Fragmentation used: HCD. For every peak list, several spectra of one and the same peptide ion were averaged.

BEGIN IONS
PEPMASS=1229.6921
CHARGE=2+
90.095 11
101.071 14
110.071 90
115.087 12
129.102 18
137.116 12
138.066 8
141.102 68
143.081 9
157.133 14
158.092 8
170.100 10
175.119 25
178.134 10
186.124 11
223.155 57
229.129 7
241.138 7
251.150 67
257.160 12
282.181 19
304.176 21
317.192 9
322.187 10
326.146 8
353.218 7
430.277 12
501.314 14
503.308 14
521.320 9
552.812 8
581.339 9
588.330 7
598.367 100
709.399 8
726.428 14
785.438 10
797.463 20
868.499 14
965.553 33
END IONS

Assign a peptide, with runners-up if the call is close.
HLAKAPAK[Label:13C(6)15N(2)]ESAPAAAAPAAQPALAAR
Assignment confidence: 99%

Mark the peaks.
[(175.119, "y1"), (317.192, "y3"), (430.277, "y4"), (501.314, "y5"), (598.367, "y6"), (726.428, "y7"), (797.463, "y8"), (868.499, "y9"), (965.553, "y10"), (709.399, "y16^2+"), (251.150, "b2"), (322.187, "b3"), (521.320, "b5"), (158.092, "y1-17"), (229.129, "y2-17"), (581.339, "y6-17"), (304.176, "b3-18"), (503.308, "b5-18"), (223.155, "a2"), (115.087, "AA-28 internal"), (143.081, "AA internal"), (282.181, "PAL internal"), (353.218, "PALA internal"), (101.071, "imm. Q"), (110.071, "imm. H")]

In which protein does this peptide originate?
Dihydrolipoyllysine-residue succinyltransferase component of 2-oxoglutarate dehydrogenase complex (sucB, P0AFG6), residues 149 to 174.

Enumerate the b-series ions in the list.
b2, b3 and b5.

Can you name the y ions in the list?
y1, y3, y4, y5, y6, y7, y8, y9, y10 and y16.

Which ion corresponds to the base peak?
The m/z 598.367 peak is y6, meaning the last 6 residues (PALAAR), charge 1+.